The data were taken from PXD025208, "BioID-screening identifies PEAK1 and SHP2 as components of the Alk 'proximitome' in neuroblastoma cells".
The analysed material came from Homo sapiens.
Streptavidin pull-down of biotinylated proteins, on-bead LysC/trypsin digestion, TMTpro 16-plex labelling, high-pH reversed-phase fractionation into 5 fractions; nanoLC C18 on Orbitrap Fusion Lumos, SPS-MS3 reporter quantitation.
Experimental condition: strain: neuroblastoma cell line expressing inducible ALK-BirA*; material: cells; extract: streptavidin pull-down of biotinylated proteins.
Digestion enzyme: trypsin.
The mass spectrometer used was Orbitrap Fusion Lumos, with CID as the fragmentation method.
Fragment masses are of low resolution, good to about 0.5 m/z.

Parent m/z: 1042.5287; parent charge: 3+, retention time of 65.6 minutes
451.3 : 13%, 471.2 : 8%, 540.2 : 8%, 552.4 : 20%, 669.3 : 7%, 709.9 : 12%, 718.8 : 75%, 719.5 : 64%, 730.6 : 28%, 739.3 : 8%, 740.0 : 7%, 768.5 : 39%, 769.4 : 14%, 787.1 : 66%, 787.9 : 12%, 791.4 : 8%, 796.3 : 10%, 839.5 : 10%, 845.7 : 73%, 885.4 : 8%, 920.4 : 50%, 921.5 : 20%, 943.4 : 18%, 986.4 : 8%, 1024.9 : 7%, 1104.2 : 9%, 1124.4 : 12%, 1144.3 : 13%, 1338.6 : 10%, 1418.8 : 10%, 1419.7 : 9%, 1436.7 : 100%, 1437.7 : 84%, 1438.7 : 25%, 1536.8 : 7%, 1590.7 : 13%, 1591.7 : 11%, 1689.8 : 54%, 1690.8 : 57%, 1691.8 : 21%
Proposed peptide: [TMTpro]-ETQQEPDEESLVPSGENLASETK[TMTpro], probability 90%
PTMs: a TMTpro tag on the N-terminus and a TMTpro tag on K23
Precursor mass error: +3.1 ppm
Matched intensity: 75%
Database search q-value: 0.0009
Source protein: Transforming acidic coiled-coil-containing protein 2 (TACC2, O95359)
Protein positions: 2152-2174
Residues whose order the peaks leave open: E1-Q4, P6-S10, P13-L18, A19-E21
What each peak is:
451.3: y1
552.4: y2
709.9: y11-H2O++
718.8: y11++
739.3: b10++
768.5: y12++ or y4
787.1: b11-H2O++
791.4: b4
796.3: b11++
839.5: y5
845.7: b12++
885.4: b13-H2O++ or b13-NH3++
920.4: b5
921.5: b5 isotope
1144.3: b18++
1338.6: b22++
1418.8: y11-H2O
1419.7: y11-H2O isotope
1436.7: y11
1437.7: y11 isotope
1590.7: b11
1591.7: b11 isotope
1689.8: b12
1690.8: b12 isotope